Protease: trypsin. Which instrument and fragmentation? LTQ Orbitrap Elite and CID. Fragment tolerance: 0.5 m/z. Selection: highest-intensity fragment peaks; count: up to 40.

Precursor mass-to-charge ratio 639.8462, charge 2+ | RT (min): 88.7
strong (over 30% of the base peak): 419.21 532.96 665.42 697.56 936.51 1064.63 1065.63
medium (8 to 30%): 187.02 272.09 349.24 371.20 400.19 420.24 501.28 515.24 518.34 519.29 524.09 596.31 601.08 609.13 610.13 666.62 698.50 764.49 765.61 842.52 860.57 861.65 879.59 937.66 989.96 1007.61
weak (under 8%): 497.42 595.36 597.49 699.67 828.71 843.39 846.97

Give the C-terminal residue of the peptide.
Arginine, symbol R.

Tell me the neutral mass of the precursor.
Neutral mass = 2 × (m/z − 1.00728) = 1277.678 Da.

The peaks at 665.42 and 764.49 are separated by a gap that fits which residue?
The gap equals 99.07 and corresponds to valine (V), which has a residue mass of 99.07.

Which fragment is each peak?
y3+ (419.21), y4+ (518.34), y5+ (665.42), y6+ (764.49), y7+ (879.59), y8+ (936.51), y10+ (1064.63), y10++ (532.96), b5+ (400.19), b6+ (515.24), b9+ (860.57), y4-NH3+ (501.28), b6-H2O+ (497.42), b7-H2O+ (596.31), b9-H2O+ (842.52), y2+ or b3+ (272.09), y9+ or b10+ (1007.61), y3+ iso1 (420.24), y4+ iso1 (519.29), b7-H2O+ iso1 (597.49), y5+ iso1 (666.62), y6+ iso1 (765.61), y8+ iso1 (937.66), y10+ iso1 (1065.63)

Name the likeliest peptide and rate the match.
{"TIGAGDVFVFPR": 0.99}

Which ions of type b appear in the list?
b5, b6 and b9.

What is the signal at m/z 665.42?
m/z 665.42 represents y5+, namely the last 5 residues (FVFPR), charge 1+.

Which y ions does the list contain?
y3, y4, y5, y6, y7, y8 and y10.